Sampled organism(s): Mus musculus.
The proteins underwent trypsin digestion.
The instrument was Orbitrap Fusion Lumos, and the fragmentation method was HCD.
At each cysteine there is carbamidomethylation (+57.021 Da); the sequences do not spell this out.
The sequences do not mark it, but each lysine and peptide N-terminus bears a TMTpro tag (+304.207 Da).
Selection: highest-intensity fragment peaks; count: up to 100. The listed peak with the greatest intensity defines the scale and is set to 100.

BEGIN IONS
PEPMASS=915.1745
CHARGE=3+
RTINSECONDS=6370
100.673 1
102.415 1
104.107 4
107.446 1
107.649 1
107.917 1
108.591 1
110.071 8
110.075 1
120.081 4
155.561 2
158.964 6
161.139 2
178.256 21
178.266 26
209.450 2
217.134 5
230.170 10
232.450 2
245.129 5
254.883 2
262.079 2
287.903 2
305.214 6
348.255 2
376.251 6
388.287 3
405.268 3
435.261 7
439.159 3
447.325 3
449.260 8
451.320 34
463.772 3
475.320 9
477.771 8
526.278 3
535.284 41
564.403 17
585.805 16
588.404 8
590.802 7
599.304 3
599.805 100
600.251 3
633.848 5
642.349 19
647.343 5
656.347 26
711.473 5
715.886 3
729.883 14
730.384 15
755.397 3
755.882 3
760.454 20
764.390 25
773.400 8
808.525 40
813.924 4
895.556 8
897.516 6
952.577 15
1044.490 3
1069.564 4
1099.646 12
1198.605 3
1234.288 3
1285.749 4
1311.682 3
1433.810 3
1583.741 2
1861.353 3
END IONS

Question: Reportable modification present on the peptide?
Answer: None to report.

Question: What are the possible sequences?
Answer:
* AVIGDHGDEIFSVFGSPFLK - 0.99

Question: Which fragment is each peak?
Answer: 110.071: immonium H; 120.081: immonium F; 217.134: int(PF-CO); 245.129: int(PF); 305.214: intact tag; 348.255: a1; 376.251: b1; 439.159: int(HGDE); 447.325: a2; 449.260: b6++; 451.320: y1; 475.320: b2; 477.771: b7++; 526.278: b8-H2O++; 535.284: b8++; 564.403: y2; 588.404: b3; 590.802: b9-H2O++; 599.805: b9++; 647.343: b10-H2O++; 656.347: b10++; 711.473: y3; 729.883: b11++; 730.384: b11++ iso1; 760.454: b5; 764.390: b12-H2O++; 773.400: b12++; 808.525: y4; 813.924: b13-H2O++; 895.556: y5; 897.516: b6; 952.577: y6; 1069.564: b8; 1099.646: y7; 1198.605: b9; 1285.749: y9; 1311.682: b10

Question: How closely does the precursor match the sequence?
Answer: The error is +5.1 ppm relative to the theoretical m/z of 915.1699.